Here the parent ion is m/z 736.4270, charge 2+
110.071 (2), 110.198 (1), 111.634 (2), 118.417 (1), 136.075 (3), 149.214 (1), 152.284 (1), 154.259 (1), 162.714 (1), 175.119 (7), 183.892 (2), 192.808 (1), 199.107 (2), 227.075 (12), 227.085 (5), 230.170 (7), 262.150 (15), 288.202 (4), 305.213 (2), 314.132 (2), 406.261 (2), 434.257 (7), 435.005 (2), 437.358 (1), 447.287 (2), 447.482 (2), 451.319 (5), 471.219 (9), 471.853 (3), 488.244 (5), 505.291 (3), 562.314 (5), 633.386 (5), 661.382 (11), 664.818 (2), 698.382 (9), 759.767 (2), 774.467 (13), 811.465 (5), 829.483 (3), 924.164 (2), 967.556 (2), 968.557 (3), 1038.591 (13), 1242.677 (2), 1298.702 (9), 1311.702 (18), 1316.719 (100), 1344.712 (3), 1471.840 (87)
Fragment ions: 175.119 -> y1; 262.150 -> y2; 305.213 -> whole tag; 314.132 -> PES internal; 406.261 -> a1; 434.257 -> b1; 471.219 -> y4-NH3; 488.244 -> y4; 505.291 -> b2; 562.314 -> b3; 633.386 -> a4; 661.382 -> b4; 698.382 -> y6; 774.467 -> b5; 811.465 -> y7; 967.556 -> y9; 1038.591 -> y10; 1471.840 -> precursor
Proposed sequence: [+304.2071]-EAGVLPIPESR, 99%
PTMs: a TMTpro tag on the N-terminus
Formula: C59[13C]7H111N15[15N]2O20
Calculated mass: 1470.8367 Da
Intensity explained: 50%
Cleavages seen: 8 of 10
Measured neutral mass: 1470.839 Da

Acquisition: Proteins were cut into peptides with trypsin. Mass spectrometer used: Orbitrap Exploris 480. Fragments with a clear isotope pattern were recalculated as singly charged ions.